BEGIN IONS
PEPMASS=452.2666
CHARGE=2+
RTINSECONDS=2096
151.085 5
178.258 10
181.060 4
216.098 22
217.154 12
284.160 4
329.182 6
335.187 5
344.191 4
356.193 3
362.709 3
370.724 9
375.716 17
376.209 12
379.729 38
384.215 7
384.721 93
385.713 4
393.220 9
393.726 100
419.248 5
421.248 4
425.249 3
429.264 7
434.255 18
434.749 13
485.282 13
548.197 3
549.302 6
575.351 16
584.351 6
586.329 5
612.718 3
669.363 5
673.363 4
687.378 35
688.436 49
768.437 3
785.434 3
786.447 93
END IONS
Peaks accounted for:
- b7++, 393.726
- b7, 786.447
- b7-H2O++, 384.721
- y6, 688.436
- b6, 687.378
- b2, 216.098
- y5, 575.351
- b4, 485.282
- y2, 217.154
- b3, 329.182
- b6-H2O, 669.363
- b5, 586.329
- b6-H2O++, 335.187
- y4, 419.248
- b6++, 344.191
- b7-H2O, 768.437
Peptide call: SQLRTTVV [99%]
PTMs: none
Elemental formula: C38H70N12O13
Cleavages seen: 6 of 7
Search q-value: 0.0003
Protein match: Protein MTSS 1 (MTSS1, O43312)
Organism: Homo sapiens
Neutral mass: 902.519 Da
Order not fixed by the main ion series: S1-Q2

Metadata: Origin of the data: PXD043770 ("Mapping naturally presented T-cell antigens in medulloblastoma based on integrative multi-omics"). The biological material was derived from Homo sapiens. Sample conditions: material: brain tumor tissue; clinical group: medulloblastoma; extract: HLA class I immunoprecipitation (W6/32). No protease step here; the peptides were measured undigested. The instrument in this experiment was Orbitrap Fusion Lumos; ions were fragmented by CID.